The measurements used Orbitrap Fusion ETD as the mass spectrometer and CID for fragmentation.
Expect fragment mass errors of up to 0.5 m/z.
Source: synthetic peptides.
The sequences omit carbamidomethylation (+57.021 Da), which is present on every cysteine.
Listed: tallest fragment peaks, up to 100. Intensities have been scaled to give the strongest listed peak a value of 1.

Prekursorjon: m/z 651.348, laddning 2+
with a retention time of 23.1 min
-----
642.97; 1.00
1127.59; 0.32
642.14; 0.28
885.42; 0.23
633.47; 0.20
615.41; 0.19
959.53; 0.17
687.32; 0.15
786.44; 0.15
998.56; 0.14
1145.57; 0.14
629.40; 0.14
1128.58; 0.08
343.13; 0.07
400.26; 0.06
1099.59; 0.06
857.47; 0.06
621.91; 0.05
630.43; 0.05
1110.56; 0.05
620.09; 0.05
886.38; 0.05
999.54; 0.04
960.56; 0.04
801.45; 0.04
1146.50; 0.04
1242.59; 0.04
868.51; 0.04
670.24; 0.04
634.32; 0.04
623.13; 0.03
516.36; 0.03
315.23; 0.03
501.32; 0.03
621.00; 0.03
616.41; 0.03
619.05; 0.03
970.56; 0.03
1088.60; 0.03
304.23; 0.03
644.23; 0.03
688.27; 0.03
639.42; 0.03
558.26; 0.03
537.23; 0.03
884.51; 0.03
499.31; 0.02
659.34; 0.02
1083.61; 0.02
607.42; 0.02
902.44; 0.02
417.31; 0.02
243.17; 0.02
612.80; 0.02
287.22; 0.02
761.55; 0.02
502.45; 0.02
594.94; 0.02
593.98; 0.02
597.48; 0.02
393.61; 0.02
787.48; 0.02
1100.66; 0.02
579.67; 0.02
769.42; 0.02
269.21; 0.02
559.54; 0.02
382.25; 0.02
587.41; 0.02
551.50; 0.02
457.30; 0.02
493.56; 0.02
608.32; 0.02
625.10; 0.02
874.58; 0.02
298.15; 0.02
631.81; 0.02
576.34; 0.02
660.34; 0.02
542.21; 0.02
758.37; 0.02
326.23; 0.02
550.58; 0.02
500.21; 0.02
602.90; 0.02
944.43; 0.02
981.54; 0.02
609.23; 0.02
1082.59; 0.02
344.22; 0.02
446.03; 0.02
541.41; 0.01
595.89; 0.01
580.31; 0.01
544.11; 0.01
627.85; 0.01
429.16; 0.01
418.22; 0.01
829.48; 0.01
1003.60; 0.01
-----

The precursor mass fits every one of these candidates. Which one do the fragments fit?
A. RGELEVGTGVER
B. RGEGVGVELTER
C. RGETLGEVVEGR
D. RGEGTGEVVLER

The peptide is RGEGTGEVVLER (D).

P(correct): 0.99
Peak labels:
304.23: y2
417.31: y3
516.36: y4
615.41: y5
801.45: y7
902.44: y8
959.53: y9
1088.60: y10
1145.57: y11
343.13: b3
501.32: b5
558.26: b6
687.32: b7
786.44: b8
885.42: b9
998.56: b10
1127.59: b11
287.22: y2-NH3
499.31: y4-NH3
597.48: y5-H2O
884.51: y8-H2O
670.24: b7-NH3
868.51: b9-NH3
1110.56: b11-NH3
315.23: a3
659.34: a7
857.47: a9
970.56: a10
1099.59: a11
642.14: parent-H2O(2+)
616.41: y5 isotope
688.27: b7 isotope
787.48: b8 isotope
886.38: b9 isotope
960.56: y9 isotope
999.54: b10 isotope
1146.50: y11 isotope